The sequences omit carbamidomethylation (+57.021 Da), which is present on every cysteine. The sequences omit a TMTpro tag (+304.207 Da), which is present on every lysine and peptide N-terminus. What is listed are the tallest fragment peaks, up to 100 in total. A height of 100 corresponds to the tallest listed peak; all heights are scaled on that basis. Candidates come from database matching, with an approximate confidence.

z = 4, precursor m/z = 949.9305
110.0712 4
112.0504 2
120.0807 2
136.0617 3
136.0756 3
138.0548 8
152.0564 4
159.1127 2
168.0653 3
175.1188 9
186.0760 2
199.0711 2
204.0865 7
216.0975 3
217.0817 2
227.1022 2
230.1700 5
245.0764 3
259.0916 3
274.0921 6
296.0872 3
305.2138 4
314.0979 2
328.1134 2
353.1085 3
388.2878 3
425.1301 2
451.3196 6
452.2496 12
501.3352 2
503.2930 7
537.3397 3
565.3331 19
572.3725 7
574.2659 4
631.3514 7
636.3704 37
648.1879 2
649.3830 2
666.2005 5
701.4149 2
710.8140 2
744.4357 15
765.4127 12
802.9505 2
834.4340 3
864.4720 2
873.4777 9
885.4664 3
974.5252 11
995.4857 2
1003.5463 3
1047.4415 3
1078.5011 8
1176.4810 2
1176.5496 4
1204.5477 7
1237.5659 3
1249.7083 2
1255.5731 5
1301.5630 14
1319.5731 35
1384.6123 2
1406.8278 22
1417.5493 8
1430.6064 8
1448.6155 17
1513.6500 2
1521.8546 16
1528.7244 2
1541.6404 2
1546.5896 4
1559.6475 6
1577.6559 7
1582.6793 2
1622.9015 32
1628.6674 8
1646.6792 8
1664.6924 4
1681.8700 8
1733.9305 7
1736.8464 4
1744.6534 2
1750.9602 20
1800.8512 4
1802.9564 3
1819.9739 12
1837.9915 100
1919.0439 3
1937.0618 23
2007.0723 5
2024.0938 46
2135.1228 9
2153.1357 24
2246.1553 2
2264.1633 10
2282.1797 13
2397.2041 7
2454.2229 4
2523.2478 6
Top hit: M[+15.9949]LAES[+79.9663]DES[+79.9663]GDEESVSQTDKTELQNTLR [99%]
Modified residues: oxidation on M1, phosphorylation on S5 and phosphorylation on S8
Formula: C136[13C]14H250N36[15N]4O67P2S
Matched intensity: 69%
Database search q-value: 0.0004
Protein's organism: Rattus norvegicus
Stretches of unproven order: S5-D6, N24-L26
Peaks accounted for: 175.1188 y1; 199.0711 int. ES-18; 216.0975 int. SQ; 217.0817 int. ES; 245.0764 int. DE; 259.0916 int. EE; 305.2138 tag ion; 452.2496 b1; 501.3352 b2-64; 503.2930 y4; 537.3397 a2; 565.3331 b2; 572.3725 b3-64; 631.3514 y5; 636.3704 b3; 649.3830 int. TDK; 701.4149 b4-64; 744.4357 y6; 765.4127 b4; 802.9505 y11-18^2; 834.4340 b5-98; 873.4777 y7; 974.5252 y8; 1003.5463 y15-18^2; 1047.4415 b6; 1078.5011 b7-98; 1176.4810 b7; 1406.8278 y9; 1417.5493 b10-98; 1521.8546 y10; 1546.5896 b11-98; 1622.9015 y11; 1733.9305 y12-17; 1750.9602 y12; 1819.9739 y13-18; 1837.9915 y13; 1919.0439 y14-18; 1937.0618 y14; 2007.0723 y15-17; 2024.0938 y15; 2135.1228 y16-18; 2153.1357 y16; 2264.1633 y17-18; 2282.1797 y17; 2397.2041 y18; 2454.2229 y19; 2523.2478 y20-98

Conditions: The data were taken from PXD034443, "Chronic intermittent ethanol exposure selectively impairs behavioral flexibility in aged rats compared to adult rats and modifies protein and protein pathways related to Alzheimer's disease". Sample species: Rattus norvegicus. Sample conditions: material: hippocampus; time: young adult (8 weeks old at start); extract: phosphopeptide enrichment; tmt mix: ethanol gavage and water gavage rats; fraction: 10. Digestion was done with trypsin. Data acquired on Q Exactive HF.